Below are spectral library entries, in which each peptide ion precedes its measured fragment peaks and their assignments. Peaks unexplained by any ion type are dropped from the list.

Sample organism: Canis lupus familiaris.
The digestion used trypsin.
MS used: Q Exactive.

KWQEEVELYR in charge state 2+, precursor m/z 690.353
101.108 : 1209 = a1
102.056 : 423 = E immonium
136.076 : 1542 = Y immonium
158.094 : 513 = y1-NH3
159.092 : 7373 = W immonium
175.119 : 3755 = y1
229.118 : 461 = int. EV
258.109 : 594 = int. QE
287.187 : 566 = a2
297.171 : 431 = b2-H2O
298.154 : 3444 = b2-NH3
315.146 : 743 = int. WQ
315.182 : 1229 = b2
321.156 : 925 = y2-NH3
338.183 : 854 = y2
358.161 : 365 = int. EEV
387.152 : 393 = int. QEE
425.229 : 533 = b3-H2O
426.215 : 479 = b3-NH3
443.240 : 654 = b3
451.267 : 2112 = y3
524.262 : 720 = y8-H2O 2+
580.308 : 1457 = y4
679.378 : 2474 = y5
681.840 : 821 = prec-NH3 2+
790.411 : 431 = y6-H2O
808.421 : 2884 = y6
919.454 : 628 = y7-H2O
937.464 : 6115 = y7
1047.510 : 1941 = y8-H2O
1048.499 : 3708 = y8-NH3
1065.522 : 10000 = y8
1251.602 : 7975 = y9
Estimated probability: 99%